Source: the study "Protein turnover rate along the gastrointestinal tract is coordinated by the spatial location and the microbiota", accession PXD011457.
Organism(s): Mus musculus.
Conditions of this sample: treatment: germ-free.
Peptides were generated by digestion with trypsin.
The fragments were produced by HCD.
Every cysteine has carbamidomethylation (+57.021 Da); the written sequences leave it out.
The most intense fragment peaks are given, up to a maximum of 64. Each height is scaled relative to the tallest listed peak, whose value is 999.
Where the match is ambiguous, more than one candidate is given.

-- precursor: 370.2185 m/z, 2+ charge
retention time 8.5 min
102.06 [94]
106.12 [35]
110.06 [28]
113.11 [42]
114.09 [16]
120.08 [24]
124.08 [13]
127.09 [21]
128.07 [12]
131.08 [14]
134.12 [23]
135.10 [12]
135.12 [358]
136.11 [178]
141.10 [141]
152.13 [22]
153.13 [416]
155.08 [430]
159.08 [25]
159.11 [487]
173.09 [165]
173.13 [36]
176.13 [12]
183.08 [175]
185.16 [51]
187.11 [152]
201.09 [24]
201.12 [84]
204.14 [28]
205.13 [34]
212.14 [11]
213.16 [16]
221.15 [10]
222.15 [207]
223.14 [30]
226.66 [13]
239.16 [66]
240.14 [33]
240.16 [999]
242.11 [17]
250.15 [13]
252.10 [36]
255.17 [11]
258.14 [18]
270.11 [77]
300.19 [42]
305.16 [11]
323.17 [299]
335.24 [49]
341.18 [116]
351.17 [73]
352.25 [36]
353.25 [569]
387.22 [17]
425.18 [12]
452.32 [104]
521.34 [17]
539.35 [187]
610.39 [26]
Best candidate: EASVISK[Label:13C(6)]
Assignment confidence: secure
Other contenders: nothing close
Calculated mass: 738.4219 Da
Error: +0.7 ppm
Protein match: Regenerating islet-derived protein 4 (Reg4, Q9D8G5)
Position in protein: 74-80
Order not fixed by the main ion series: none
Marked peaks: 102.06 -> a1 | 131.08 -> AS-CO internal | 135.12 -> y1-H2O | 136.11 -> y1-NH3 | 153.13 -> y1 | 159.08 -> AS internal | 159.11 -> SV-CO internal | 173.09 -> a2 | 173.13 -> IS-CO internal | 183.08 -> b2-H2O | 185.16 -> VI-CO internal | 187.11 -> SV internal | 201.09 -> b2 | 201.12 -> IS internal | 213.16 -> VI internal | 222.15 -> y2-H2O | 223.14 -> y2-NH3 | 226.66 -> y4^2 | 240.14 -> ASV-H2O internal | 240.16 -> y2 | 258.14 -> ASV internal | 270.11 -> b3-H2O | 300.19 -> SVI internal | 335.24 -> y3-H2O | 353.25 -> y3 | 387.22 -> SVIS internal | 452.32 -> y4 | 521.34 -> y5-H2O | 539.35 -> y5 | 610.39 -> y6